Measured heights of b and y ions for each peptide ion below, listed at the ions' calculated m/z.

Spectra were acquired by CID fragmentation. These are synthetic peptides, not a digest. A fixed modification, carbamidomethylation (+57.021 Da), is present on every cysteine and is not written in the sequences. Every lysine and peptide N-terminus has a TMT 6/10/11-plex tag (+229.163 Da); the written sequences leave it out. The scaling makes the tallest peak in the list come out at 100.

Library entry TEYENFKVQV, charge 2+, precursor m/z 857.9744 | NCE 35
331.22	4	b1
425.27	2	y5^2
460.26	13	b2
623.32	6	b3
628.35	4	y8^2
685.87	76	b7^2
702.47	12	y4
735.41	70	b8^2
752.37	16	b4
799.43	100	b9^2
866.41	4	b5
963.58	13	y6
1013.48	7	b6
1092.63	8	y7
1255.69	15	y8
1370.74	2	b7
1384.73	5	y9
1469.80	3	b8

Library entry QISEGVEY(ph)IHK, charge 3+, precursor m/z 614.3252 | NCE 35
257.17	29	y2^2
313.71	9	y3^2
358.23	9	b1
376.28	58	y1
435.23	35	y4^2
471.31	15	b2
499.75	17	y5^2
513.33	100	y2
549.28	4	y6^2
558.34	7	b3
577.79	36	y7^2
626.42	13	y3
642.32	2	y8^2
685.83	14	y9^2
687.39	22	b4
733.35	37	b10^2
742.37	22	y10^2
744.41	21	b5
843.48	53	b6
869.45	9	y4
972.52	33	b7
998.49	2	y5
1215.55	16	b8
1328.63	16	b9

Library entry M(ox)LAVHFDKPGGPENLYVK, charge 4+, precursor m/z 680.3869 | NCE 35
319.71	5	y3^2
376.28	59	y1
399.23	15	b5^2
475.34	100	y2
490.29	5	b2
497.79	2	y6^2
505.29	2	b9^3
524.30	2	b10^3
530.28	2	b7^2
546.32	5	y7^2
554.00	2	y11^3
561.33	2	b3
574.83	2	y8^2
575.66	5	b12^3
592.34	2	y12^3
603.34	5	y9^2
618.67	15	b13^3
638.41	100	y3
641.36	5	y13^3
651.87	29	y10^2
660.40	59	b4
687.05	2	y14^3
708.91	34	b8^2
720.07	5	y15^3
743.75	15	y16^3
751.49	12	y4
757.43	5	b9^2
781.76	76	b17^3
785.94	5	b10^2
797.45	5	b5
814.46	10	b11^2
830.50	17	y11^2
865.53	7	y5
888.01	12	y12^2
927.50	12	b13^2
961.54	29	y13^2
984.52	12	b14^2
994.58	5	y6
1041.07	15	b15^2
1059.55	2	b7
1122.60	2	b16^2
1302.73	5	y10

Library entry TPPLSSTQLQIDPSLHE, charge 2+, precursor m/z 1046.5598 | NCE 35
331.22	6	b1
398.20	3	y3
485.24	2	y4
582.29	69	y5
638.41	6	b4
697.32	9	y6
725.44	4	b5
727.86	1	y13^2
784.40	3	y14^2
810.40	6	y7
812.47	4	b6
881.45	18	y16^2
913.52	6	b7
938.46	4	y8
973.03	26	b16^2
1154.66	14	b9
1179.60	1	y10
1280.65	3	y11
1282.72	19	b10
1367.68	4	y12
1395.80	23	b11
1454.71	4	y13
1510.83	100	b12
1664.85	2	y15
1694.92	3	b14
1761.90	18	y16
1808.00	10	b15

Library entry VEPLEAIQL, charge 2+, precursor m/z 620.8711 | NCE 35
260.16	29	y2
373.24	7	y3
444.28	4	y4
458.28	4	b2
555.33	40	b3
573.32	2	y5
668.42	7	b4
783.46	2	y7
797.46	20	b5
868.50	78	b6
981.58	100	b7

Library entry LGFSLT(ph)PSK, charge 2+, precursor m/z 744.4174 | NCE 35
343.25	3	b1
376.28	8	y1
400.28	2	b2
463.31	2	y2
547.34	5	b3
560.36	100	y3
634.38	5	b4
747.46	1	b5
928.47	3	b6
941.49	2	y6
1145.58	2	y8

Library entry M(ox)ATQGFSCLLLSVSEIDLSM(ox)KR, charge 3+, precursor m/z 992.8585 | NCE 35
440.27	100	y5^2
1150.61	33	y18^2
1300.68	33	y21^2
1323.71	33	y9

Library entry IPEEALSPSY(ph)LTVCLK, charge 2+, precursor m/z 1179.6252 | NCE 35
343.25	19	b1
376.28	16	y1
440.31	1	b2
489.36	10	y2
569.35	15	b3
646.83	1	y8^2
649.39	54	y3
695.36	3	y9^2
698.39	31	b4
738.87	2	y10^2
748.46	14	y4
769.43	42	b5
795.41	2	y11^2
830.93	1	y12^2
849.51	19	y5
882.51	78	b6
895.45	4	y13^2
959.98	8	y14^2
962.59	15	y6
969.55	76	b7
1008.50	32	y15^2
1066.60	7	b8
1153.63	9	b9
1205.62	6	y7
1292.65	21	y8
1389.71	100	y9
1396.66	9	b10
1476.74	76	y10
1509.74	10	b11
1589.82	25	y11
1610.79	2	b12
1660.86	24	y12
1709.86	9	b13
1789.90	3	y13
1869.89	5	b14
1918.94	14	y14
1982.97	8	b15

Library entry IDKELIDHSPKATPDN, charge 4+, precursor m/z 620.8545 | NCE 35
248.09	2	y2
345.14	27	y3
408.27	1	b3^2
446.19	5	y4
458.28	8	b2
472.79	10	b4^2
474.95	32	b8^3
486.27	7	y7^2
503.96	65	b9^3
517.23	1	y5
529.79	11	y8^2
536.31	2	b10^3
585.88	10	b6^2
598.32	5	y9^2
643.39	80	b7^2
655.83	30	y10^2
675.05	6	y14^3
679.08	29	b12^3
711.92	22	b8^2
712.37	100	y11^2
713.39	38	y15^3
755.44	21	b9^2
768.91	7	y12^2
783.45	6	b15^3
833.44	2	y13^2
874.48	1	y6
971.54	13	y7
1058.57	2	y8

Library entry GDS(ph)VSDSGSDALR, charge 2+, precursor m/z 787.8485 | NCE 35
359.24	14	y3
402.22	13	b2
474.27	2	y4
561.30	2	y5
569.22	2	b3
618.32	4	y6
668.29	1	b4
705.35	52	y7
755.32	100	b5
820.38	5	y8
870.34	20	b6
907.41	9	y9
1006.48	17	y10
1173.48	7	y11
1216.46	9	b10
1400.58	3	b12

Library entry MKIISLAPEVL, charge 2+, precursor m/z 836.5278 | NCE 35
457.27	17	y4
516.34	13	b5^2
528.30	4	y5
572.88	26	b6^2
608.40	100	b7^2
656.92	3	b8^2
718.47	4	b2
721.45	81	b9^2
770.98	88	b10^2
944.64	9	b4
1031.67	5	b5
1144.75	14	b6
1215.79	67	b7